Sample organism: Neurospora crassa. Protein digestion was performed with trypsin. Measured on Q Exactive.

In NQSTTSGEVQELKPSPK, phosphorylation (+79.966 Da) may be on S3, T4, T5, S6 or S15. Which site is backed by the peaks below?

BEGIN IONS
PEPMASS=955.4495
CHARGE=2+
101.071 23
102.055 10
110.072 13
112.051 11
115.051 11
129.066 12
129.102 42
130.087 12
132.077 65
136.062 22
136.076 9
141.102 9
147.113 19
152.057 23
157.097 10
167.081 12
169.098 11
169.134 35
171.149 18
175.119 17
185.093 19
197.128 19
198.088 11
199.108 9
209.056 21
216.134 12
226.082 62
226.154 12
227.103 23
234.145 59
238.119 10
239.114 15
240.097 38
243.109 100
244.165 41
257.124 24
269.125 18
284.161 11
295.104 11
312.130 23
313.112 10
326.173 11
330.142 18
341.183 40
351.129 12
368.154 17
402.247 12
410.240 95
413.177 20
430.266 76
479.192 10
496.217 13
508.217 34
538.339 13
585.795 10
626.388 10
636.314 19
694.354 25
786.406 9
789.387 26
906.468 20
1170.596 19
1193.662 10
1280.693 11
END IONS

y4+ at 508.217 and y5+ at 636.314 can be matched with the modification on S15, but not with it on S6. y4+ at 508.217 and y5+ at 636.314 can be matched with the modification on S15, but not with it on T5. The ions y4+ at 508.217 and y5+ at 636.314 fit S15 and not T4. Site assignment: S15 (NQSTTSGEVQELKPS(ph)PK).

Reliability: firm, 99%
Annotated peaks: {"b2+": 243.11, "y4-H3PO4+": 410.24, "b2-NH3+": 226.08, "y1-H2O+": 129.10, "y2+": 244.17, "y4+": 508.22, "imm Q": 101.07, "b3-H2O+": 312.13, "parent-H3PO4++": 906.47, "b4-H2O+": 413.18, "y5+": 636.31, "y1+": 147.11, "b3+": 330.14, "y5-H3PO4+": 538.34, "y2-H2O+": 226.15, "y1-NH3+": 130.09, "y12-H3PO4+": 1280.69, "y11-H3PO4+": 1193.66, "b3-NH3+": 313.11, "imm E": 102.06}